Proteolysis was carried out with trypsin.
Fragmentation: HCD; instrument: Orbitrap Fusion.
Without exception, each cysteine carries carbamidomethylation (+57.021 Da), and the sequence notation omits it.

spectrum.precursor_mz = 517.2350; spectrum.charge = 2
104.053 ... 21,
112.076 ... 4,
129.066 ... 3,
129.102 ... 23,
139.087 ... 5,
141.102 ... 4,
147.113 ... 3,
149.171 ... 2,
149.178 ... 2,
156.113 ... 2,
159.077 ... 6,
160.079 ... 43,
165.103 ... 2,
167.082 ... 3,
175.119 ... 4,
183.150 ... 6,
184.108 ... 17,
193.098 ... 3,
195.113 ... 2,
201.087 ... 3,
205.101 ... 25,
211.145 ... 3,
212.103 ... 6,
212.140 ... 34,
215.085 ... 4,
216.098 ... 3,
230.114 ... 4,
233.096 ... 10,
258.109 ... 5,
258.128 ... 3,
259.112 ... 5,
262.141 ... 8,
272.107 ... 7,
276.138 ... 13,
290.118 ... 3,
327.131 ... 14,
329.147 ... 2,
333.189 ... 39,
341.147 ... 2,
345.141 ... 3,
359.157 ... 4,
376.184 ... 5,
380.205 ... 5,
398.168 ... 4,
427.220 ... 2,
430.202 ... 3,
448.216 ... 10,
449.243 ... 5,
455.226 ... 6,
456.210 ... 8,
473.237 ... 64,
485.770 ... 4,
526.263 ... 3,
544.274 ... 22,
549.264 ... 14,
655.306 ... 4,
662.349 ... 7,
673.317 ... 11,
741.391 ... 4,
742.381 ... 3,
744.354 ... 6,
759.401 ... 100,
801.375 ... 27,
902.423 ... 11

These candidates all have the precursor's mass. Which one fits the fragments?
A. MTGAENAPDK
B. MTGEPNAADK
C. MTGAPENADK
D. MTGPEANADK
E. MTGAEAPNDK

The answer is E. Matched b and y ions: 9 for A, 7 for B, 8 for C, 7 for D and 11 for E.

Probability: 99%
Ions assigned:
ion	m/z
y(1)	147.113
y(2)	262.141
y(3)	376.184
y(4)	473.237
y(5)	544.274
y(6)	673.317
y(7)	744.354
y(8)	801.375
y(9)	902.423
b(2)	233.096
b(3)	290.118
y(1)-H2O	129.102
y(3)-NH3	359.157
y(4)-H2O	455.226
y(4)-NH3	456.210
y(5)-H2O	526.263
y(6)-H2O	655.306
b(2)-H2O	215.085
b(3)-H2O	272.107
a(2)	205.101
internal TGA-H2O	212.103
internal TGA	230.114
internal GAE	258.109
internal PND	327.131
internal GAEA	329.147
internal APND	398.168
immonium M	104.053